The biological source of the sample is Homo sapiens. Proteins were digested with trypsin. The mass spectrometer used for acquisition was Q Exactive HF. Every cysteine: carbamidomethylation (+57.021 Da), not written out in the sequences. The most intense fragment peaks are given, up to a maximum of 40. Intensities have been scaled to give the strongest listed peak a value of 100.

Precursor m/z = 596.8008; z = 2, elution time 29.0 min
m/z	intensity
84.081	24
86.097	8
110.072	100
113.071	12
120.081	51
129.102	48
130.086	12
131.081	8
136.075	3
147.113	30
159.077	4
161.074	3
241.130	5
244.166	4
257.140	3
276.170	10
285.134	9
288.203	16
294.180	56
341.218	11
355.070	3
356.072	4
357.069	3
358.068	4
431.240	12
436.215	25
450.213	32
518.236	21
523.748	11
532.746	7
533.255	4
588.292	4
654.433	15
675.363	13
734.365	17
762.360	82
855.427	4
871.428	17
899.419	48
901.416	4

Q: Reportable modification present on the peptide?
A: None.

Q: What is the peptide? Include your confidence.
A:
1. TRMEPFHFK, probability 0.99

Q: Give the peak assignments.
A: 147.11 (y1); 294.18 (y2); 431.24 (y3); 675.36 (y5); 518.24 (b4); 762.36 (b6); 899.42 (b7); 450.21 (b7²⁺); 523.75 (b8²⁺); 129.10 (y1-H2O); 130.09 (y1-NH3); 276.17 (y2-H2O); 241.13 (b2-NH3); 734.37 (a6); 871.43 (a7); 588.29 (parent-NH3²⁺); 257.14 (int. FH-CO); 285.13 (int. FH); 84.08 (imm K-NH3); 110.07 (imm H); 120.08 (imm F)